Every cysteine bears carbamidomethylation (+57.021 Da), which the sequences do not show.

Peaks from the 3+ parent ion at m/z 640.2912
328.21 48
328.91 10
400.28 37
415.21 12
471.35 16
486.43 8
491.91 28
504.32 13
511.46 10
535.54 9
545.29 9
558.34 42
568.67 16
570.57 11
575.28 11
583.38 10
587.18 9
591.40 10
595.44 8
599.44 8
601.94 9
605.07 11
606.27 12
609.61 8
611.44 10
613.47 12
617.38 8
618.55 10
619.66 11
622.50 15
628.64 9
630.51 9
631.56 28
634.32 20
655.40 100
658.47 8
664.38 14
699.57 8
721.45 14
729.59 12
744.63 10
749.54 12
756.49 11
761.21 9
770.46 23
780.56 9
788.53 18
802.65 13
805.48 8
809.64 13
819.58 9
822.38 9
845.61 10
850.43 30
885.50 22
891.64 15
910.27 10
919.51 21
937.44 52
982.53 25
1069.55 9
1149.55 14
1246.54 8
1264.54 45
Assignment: KFEVCGESPDDPSAPGAR, probability 0.99
Modifications: only the fixed ones
Calculated mass: 1917.8527 Da
Error: -0.5 ppm
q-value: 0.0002
Observed mass: 1917.852 Da
Residues whose order the peaks leave open: K1-F2, E3-V4, P15-R18
Peak annotations: 400.28 y4, 471.35 y5, 558.34 y6, 655.40 y7, 328.21 y7(2+), 770.46 y8, 885.50 y9, 982.53 y10, 491.91 y10(2+), 1069.55 y11, 535.54 y11(2+), 628.64 y13(2+), 822.38 y16(2+), 504.32 b4, 664.38 b5, 721.45 b6, 850.43 b7, 937.44 b8, 1149.55 b10, 575.28 b10(2+), 1264.54 b11, 1246.54 b11-18

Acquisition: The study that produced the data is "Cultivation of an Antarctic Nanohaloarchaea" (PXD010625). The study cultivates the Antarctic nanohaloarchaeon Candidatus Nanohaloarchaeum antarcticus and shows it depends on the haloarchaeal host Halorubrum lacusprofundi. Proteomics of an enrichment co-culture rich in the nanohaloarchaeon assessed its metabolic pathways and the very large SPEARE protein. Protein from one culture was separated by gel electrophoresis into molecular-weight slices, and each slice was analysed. Proteolysis: trypsin. Acquisition was done on Orbitrap Fusion Lumos. MS2 resolution: low (0.5 m/z tolerance).